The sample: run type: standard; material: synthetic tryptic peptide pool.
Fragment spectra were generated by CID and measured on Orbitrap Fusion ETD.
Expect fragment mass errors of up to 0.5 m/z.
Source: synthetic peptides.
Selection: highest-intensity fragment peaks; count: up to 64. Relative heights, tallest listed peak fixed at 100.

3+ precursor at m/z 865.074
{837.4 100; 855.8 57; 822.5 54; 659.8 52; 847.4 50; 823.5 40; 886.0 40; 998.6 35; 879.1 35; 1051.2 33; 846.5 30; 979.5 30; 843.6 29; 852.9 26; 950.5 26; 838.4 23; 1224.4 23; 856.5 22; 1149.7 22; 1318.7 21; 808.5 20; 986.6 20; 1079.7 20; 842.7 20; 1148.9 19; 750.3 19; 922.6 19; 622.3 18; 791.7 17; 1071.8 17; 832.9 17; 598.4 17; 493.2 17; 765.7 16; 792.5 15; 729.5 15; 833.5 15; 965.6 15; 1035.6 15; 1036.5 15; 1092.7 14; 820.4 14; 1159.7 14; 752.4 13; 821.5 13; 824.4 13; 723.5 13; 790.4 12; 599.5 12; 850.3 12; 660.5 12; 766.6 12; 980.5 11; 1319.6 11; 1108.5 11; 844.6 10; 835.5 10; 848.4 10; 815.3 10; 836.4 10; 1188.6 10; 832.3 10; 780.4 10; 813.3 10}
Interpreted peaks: y4 493.2, y5 622.3, y6 750.3, y7 837.4, y8 950.5, y13++ 780.4, y15++ 886.0, y17++ 998.6, b5 598.4, b14++ 822.5, b15++ 879.1, b16++ 922.6, b17++ 986.6, b18++ 1051.2, b19++ 1079.7, b20++ 1159.7, b21++ 1224.4, y7-NH3 820.4, y7 iso1 838.4
Ranked matches: {"SHLIFPQPNYADM[Oxidation]LISQEGC[Carbamidomethyl]EK": "confident"}
Mods: oxidation on M13 and carbamidomethylation on C20 | Theoretical neutral mass: 2592.1989 Da | Intensity explained: 39%